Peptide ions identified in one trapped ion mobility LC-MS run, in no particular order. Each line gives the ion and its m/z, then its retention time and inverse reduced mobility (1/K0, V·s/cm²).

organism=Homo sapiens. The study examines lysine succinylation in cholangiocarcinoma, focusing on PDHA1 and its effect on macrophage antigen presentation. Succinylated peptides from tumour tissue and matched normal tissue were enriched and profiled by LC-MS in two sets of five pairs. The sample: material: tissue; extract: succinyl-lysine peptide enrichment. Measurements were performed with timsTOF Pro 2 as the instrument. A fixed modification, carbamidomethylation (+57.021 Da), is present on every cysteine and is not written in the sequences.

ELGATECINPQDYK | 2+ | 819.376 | 24.9 min | 1.078
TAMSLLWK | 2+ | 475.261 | 38.5 min | 0.813
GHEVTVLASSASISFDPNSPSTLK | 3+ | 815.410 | 39.0 min | 0.972
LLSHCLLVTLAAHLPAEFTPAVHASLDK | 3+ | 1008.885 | 53.9 min | 1.110
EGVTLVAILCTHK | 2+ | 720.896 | 41.8 min | 1.054
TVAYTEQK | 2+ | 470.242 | 6.3 min | 0.832
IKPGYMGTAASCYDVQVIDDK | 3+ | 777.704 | 31.5 min | 0.940
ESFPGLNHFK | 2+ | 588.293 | 25.5 min | 0.900
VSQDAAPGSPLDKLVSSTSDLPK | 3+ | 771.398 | 41.9 min | 0.972
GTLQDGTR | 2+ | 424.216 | 5.6 min | 0.766
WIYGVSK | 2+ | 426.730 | 23.3 min | 0.782
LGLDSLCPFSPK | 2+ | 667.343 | 45.4 min | 0.969
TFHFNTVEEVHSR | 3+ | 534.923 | 18.9 min | 0.828
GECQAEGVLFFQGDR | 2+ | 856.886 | 38.9 min | 1.054
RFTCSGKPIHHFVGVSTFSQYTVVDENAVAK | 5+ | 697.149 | 30.3 min | 0.894
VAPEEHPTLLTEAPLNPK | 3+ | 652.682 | 31.4 min | 0.906
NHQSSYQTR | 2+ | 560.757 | 0.3 min | 0.859
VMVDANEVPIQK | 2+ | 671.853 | 25.3 min | 0.963
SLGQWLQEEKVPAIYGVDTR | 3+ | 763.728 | 47.6 min | 0.911